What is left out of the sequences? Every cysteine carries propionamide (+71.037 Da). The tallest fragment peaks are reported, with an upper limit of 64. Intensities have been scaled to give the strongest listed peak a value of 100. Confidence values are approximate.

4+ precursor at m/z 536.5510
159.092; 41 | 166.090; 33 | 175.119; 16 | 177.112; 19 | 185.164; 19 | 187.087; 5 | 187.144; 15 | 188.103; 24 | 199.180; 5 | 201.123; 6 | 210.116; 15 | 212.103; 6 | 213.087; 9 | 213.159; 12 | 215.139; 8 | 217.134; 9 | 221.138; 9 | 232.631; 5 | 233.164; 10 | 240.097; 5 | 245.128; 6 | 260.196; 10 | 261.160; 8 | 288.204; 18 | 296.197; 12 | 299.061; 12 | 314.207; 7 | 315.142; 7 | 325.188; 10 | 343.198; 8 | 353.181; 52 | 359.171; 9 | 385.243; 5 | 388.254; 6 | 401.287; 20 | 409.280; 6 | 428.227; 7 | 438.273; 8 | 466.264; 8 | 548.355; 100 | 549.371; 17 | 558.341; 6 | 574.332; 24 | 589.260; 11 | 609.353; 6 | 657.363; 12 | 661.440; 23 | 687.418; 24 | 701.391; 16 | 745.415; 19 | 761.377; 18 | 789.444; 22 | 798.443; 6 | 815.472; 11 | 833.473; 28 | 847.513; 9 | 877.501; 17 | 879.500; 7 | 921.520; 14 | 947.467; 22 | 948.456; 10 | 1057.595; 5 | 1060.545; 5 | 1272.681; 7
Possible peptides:
1. IVTIAEPFNTELQLWQIK (high, 99%)
Chemical formula: C101H159N23O28; Calculated mass: 2142.1725 Da; Matched intensity: 25%; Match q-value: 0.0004; Taxon: Bos taurus; Precursor neutral mass: 2142.175 Da; Residues the ladder does not order: I1-V2, I4-F8, N9-T10, E11-L12, I17-K18
Identified fragments: [(159.092, "imm. W"), (574.332, "y4"), (687.418, "y5"), (185.164, "a2"), (296.197, "b3-H2O"), (213.159, "b2"), (815.472, "y6"), (589.260, "int. PFNTE"), (260.196, "y2"), (359.171, "int. PFN"), (314.207, "b3"), (428.227, "int. QLW"), (1272.681, "y10"), (388.254, "y3"), (798.443, "y6-NH3"), (409.280, "b4-H2O"), (609.353, "b6-H2O"), (385.243, "int. VTIA"), (1057.595, "y8")]

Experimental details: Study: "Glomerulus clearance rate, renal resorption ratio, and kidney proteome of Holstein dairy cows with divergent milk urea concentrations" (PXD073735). Sample organism: Bos taurus. Sample conditions: strain: German Holstein; material: kidney cortex and medulla; medium: total mixed ration, 15% crude protein. The proteins had been digested by trypsin. Spectrometer: Q Exactive HF.